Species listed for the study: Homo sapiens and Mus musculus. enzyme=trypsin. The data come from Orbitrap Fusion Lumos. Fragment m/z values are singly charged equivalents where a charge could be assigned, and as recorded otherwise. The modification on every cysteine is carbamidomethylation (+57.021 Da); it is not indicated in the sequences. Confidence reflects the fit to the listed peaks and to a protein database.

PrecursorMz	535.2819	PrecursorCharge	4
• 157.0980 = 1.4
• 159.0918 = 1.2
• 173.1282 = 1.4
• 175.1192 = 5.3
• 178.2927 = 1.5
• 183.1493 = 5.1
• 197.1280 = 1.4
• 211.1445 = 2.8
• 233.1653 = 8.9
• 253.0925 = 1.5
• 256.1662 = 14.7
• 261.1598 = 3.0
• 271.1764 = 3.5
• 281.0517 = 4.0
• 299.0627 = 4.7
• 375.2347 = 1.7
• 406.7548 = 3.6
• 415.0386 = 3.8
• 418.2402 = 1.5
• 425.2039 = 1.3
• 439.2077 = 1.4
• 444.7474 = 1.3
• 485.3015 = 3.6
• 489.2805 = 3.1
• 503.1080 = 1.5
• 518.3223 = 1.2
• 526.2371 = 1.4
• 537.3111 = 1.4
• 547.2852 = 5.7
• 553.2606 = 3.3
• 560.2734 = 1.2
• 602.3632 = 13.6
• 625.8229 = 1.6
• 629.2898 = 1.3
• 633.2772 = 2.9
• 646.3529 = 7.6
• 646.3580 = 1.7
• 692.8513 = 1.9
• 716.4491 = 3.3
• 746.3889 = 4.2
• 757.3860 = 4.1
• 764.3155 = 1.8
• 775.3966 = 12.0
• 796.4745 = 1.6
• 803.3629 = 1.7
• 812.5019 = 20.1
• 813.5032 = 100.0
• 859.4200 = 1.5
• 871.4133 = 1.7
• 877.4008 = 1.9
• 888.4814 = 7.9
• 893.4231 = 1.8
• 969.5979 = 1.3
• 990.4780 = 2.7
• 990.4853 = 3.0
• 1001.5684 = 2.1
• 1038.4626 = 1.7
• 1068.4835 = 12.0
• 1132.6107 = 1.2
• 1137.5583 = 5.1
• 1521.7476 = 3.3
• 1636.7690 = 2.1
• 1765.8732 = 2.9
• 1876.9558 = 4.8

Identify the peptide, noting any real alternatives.
1. IFLKDHHDMLLEVERDK	0.99

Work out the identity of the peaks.
233.17 (a2); 261.16 (b2); 418.24 (y3); 444.75 (y7(2+)); 547.29 (y4); 560.27 (b9-H2O(2+)); 625.82 (b10(2+)); 646.35 (y5); 692.85 (y11(2+)); 757.39 (y6-H2O); 775.40 (y6); 888.48 (y7); 1001.57 (y8); 1132.61 (y9); 1137.56 (b9); 1521.75 (y12); 1636.77 (y13); 1876.96 (b15)

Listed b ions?
b2, b9, b10 and b15.

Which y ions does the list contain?
y3, y4, y5, y6, y7, y8, y9, y11, y12 and y13.

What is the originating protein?
Unconventional myosin-VIIa (MYO7A, Q13402, Homo sapiens), residues 726 to 742; the same sequence is also encoded elsewhere (other genes: 1).